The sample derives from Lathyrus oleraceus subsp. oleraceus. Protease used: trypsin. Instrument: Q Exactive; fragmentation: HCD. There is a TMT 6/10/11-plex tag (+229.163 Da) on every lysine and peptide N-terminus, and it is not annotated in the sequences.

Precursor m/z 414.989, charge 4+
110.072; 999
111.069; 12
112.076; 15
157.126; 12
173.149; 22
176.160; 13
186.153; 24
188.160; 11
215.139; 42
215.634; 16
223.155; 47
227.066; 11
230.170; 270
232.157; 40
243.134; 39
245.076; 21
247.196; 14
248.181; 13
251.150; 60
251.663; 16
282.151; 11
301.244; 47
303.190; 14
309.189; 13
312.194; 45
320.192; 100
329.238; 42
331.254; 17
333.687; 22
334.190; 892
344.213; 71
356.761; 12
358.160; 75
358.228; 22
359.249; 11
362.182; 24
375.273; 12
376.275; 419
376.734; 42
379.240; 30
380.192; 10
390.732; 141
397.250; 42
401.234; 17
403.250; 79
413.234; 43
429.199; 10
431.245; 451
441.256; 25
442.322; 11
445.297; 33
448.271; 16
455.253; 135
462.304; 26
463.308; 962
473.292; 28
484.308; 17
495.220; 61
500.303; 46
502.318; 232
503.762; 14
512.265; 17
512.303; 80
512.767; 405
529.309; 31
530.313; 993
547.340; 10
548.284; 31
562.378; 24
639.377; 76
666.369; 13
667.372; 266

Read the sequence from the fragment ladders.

A precursor at m/z 414.989 with charge 4+ means a neutral mass of 1655.927 Da.

y series, read from the C-terminus, starting from water plus a proton (19.018):
y1 376.275: +357.257 = K(+229.16)
y2 463.308: +87.033 = S
y3 562.378: +99.070 = V
Taking the last y ion from MH+ leaves 1094.56 = unidentified residues

The b series is read from the N-terminus and starts from a proton (1.007):
b1 344.213: +343.206 = N with the terminal +229.16
b2 431.245: +87.032 = S
b3 530.313: +99.068 = V
b4 667.372: +137.059 = H

b 667.372 plus y 562.378 differs from the neutral mass plus two protons by 428.19 = unidentified residues

Reading, N- to C-terminus: NSVH[428.19 Da]VSK (unresolved stretches are given as masses).

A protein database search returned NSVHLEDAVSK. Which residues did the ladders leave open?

Gap 428.19 -> LEDA (428.191)
Total: 1655.925 Da calculated, 1655.927 Da from the precursor.

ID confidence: confident, 99%
What each peak is: 376.275 is y1; 463.308 is y2; 232.157 is y2++; 562.378 is y3; 344.213 is b1; 431.245 is b2; 530.313 is b3; 667.372 is b4; 334.190 is b4++; 390.732 is b5++; 455.253 is b6++; 512.767 is b7++; 548.284 is b8++; 359.249 is y1-NH3; 445.297 is y2-H2O; 223.155 is y2-H2O++; 413.234 is b2-H2O; 512.303 is b3-H2O; 503.762 is b7-H2O++; 403.250 is a2; 502.318 is a3; 639.377 is a4; 215.139 is int LE-CO; 227.066 is int ED-H2O; 243.134 is int LE; 245.076 is int ED; 251.150 is int HL; 358.160 is int LED; 362.182 is int HLE-H2O; 380.192 is int HLE; 429.199 is int LEDA; 495.220 is int HLED; 110.072 is immonium H; 230.170 is cleaved tag